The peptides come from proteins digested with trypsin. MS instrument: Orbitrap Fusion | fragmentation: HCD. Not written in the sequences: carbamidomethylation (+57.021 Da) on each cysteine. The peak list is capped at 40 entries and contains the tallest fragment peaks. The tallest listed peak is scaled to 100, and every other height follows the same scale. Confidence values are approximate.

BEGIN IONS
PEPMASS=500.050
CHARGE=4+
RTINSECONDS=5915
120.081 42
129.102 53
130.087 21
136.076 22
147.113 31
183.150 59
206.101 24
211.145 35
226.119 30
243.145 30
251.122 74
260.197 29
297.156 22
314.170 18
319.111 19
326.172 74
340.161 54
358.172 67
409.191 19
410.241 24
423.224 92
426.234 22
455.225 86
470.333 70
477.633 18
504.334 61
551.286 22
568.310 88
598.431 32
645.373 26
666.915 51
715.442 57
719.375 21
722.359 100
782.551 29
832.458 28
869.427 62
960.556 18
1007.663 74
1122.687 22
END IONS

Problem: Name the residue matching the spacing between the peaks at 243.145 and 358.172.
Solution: Observed 115.027, residue mass 115.027, matched to aspartate (D).

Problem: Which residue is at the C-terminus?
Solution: Lysine, written K.

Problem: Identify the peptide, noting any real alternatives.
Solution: NKDPLPPLDPQAIKPILK
Chance of being right: 99%

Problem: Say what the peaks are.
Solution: y1-H2O = 129.10; y1-NH3 = 130.09; y1 = 147.11; int PL-CO = 183.15; int PL = 211.15; b2-NH3 = 226.12; b2 = 243.15; y2 = 260.20; int PQA = 297.16; int DPL = 326.17; b3-H2O = 340.16; b3 = 358.17; int PQAI = 410.24; int DPLP = 423.22; b4 = 455.23; y4 = 470.33; y9 2+ = 504.33; b5-NH3 = 551.29; b5 = 568.31; y5 = 598.43; y12 2+ = 666.92; y13 2+ = 715.44; y7 = 782.55; y9 = 1007.66; y10 = 1122.69

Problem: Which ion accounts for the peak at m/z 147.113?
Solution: Ion y1 is the peak at m/z 147.113: the last residue (K), charge 1+.

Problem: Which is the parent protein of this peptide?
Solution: Stalled ribosome sensor GCN1 (GCN1, Q92616), residues 2578 to 2595.

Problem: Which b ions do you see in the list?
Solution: b2, b3, b4 and b5.